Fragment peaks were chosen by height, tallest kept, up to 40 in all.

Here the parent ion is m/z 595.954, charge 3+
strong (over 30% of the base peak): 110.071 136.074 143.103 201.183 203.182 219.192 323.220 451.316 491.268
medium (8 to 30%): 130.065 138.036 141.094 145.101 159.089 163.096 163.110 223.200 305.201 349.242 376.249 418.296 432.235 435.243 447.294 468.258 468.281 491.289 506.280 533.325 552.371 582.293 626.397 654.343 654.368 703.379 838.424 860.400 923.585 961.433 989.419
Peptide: [iTRAQ8plex]-GEPYSEEAIALM[Oxidation]R
Confidence in the match: 90%
Also possible: n/a
Modified residues: an iTRAQ 8-plex tag on the N-terminus and oxidation on M12
Formula: C70[13C]7H124N19[15N]O26S
Bonds covered: 4 of 12
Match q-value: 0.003
Observed mass: 1784.840 Da
Residues whose order the peaks leave open: G1-E2, P3-S5, E6-I9, L11-R13
Ion assignments: Imm-Y at 136.07, b2 at 491.27, y4 at 506.28, y6-CH4SO at 626.40, y3 at 435.24, b5 at 838.42

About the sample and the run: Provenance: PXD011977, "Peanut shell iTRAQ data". Organism(s): Arachis hypogaea. Proteomic identification and quantitation of peanut shells under different treatment conditions. Samples were iTRAQ-labelled, pooled into two multiplexed sets, and each set was separated into high-pH reversed-phase fractions analysed by LC-MS/MS. Experimental condition: run type: fraction series; material: shell; extract: high-pH reversed-phase peptide fraction; itraq channels: mixed treatment conditions. The proteins underwent trypsin digestion. Acquisition instrument: TripleTOF 5600.